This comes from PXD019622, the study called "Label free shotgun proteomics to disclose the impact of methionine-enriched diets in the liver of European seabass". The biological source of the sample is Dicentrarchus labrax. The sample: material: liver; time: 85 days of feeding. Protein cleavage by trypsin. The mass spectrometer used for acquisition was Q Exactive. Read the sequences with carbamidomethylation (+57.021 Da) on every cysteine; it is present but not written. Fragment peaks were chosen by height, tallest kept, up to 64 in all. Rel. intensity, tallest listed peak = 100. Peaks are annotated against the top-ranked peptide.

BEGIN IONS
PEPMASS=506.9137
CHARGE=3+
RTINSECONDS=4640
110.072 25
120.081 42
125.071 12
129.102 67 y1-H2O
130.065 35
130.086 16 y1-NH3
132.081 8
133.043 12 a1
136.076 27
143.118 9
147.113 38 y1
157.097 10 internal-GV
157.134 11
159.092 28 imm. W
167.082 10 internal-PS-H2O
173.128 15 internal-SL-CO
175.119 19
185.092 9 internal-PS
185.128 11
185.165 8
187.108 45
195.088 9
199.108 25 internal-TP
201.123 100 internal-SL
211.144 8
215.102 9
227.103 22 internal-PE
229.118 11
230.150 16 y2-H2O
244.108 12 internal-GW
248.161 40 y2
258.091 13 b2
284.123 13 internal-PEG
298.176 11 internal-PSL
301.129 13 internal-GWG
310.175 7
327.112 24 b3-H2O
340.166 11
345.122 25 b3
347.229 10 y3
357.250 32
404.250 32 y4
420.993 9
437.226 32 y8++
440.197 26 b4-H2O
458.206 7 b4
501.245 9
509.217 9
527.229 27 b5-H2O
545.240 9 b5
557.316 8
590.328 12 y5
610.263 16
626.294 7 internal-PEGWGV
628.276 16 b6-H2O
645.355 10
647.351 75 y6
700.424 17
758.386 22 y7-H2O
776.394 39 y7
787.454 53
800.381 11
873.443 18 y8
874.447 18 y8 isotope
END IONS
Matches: {"CPSLSTPEGWGVTK": "99%"}
Mods: only the fixed ones
Monoisotopic mass: 1517.7184 Da
Bond coverage: 12 of 13
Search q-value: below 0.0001
Source protein: Hcy-binding domain-containing protein (A0A8C4IDY6)
Position in protein: 357-370
Measured neutral mass: 1517.719 Da
Order taken from the database: C1-P2